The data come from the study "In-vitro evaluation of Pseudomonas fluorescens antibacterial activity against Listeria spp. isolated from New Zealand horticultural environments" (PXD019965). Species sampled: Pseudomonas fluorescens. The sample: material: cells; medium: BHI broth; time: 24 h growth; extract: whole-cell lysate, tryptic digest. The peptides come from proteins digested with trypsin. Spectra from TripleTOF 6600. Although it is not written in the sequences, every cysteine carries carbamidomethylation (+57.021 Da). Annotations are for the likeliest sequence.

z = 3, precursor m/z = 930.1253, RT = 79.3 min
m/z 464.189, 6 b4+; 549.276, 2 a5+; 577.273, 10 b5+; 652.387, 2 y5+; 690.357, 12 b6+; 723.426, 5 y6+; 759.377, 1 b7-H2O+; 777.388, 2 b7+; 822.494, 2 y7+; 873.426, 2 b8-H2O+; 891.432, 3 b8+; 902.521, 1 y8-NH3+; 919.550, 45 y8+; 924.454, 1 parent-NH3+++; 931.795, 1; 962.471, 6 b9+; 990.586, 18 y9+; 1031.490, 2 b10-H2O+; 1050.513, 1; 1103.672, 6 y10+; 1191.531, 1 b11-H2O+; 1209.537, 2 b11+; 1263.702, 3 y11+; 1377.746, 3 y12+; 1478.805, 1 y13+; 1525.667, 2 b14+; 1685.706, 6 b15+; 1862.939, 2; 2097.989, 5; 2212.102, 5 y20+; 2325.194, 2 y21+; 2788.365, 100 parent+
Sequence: (pyro)-QSHQIISNASCTTNCLAPVAQVLHR (prob. 0.99)
Formula: C116H190N38O38S2; Share of listed intensity explained: 97%; Backbone bonds with an ion: 16 of 24; Precursor neutral mass: 2787.354 Da